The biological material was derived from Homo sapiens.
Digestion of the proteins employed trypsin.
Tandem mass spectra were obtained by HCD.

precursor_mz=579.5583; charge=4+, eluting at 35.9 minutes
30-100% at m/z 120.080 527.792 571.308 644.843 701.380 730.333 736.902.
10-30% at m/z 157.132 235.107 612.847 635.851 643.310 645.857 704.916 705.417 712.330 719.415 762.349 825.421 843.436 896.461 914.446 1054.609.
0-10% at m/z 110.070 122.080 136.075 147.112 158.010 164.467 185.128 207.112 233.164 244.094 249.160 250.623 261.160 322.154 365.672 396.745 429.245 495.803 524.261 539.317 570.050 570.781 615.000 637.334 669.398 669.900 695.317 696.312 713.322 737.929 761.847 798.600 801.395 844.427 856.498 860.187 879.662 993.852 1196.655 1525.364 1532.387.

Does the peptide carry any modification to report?
Yes, oxidation on M17.

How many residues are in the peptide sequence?
Length: 21 residues.

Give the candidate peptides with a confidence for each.
IGTQQDSIAIFSPTHGM[Oxidation]VIRK, probability 0.99

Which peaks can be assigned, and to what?
110.070 imm. H; 120.080 imm. F; 147.112 y1; 157.132 int IA-CO; 185.128 int IA; 207.112 int FS-CO; 233.164 int IF-CO; 235.107 int FS; 244.094 int QD; 261.160 int IF; 527.792 y9++; 571.308 y10++; 612.847 y11-CH4SO++; 635.851 y11-H2O++; 643.310 b6; 644.843 y11++; 701.380 y12++; 712.330 b7-H2O; 713.322 b7-NH3; 719.415 y6; 730.333 b7; 736.902 y13++; 825.421 b8-H2O; 843.436 b8; 896.461 b9-H2O; 914.446 b9

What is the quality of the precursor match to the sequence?
The theoretical m/z is 579.5599, which gives an error of -2.7 ppm.

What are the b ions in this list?
b6, b7, b8 and b9.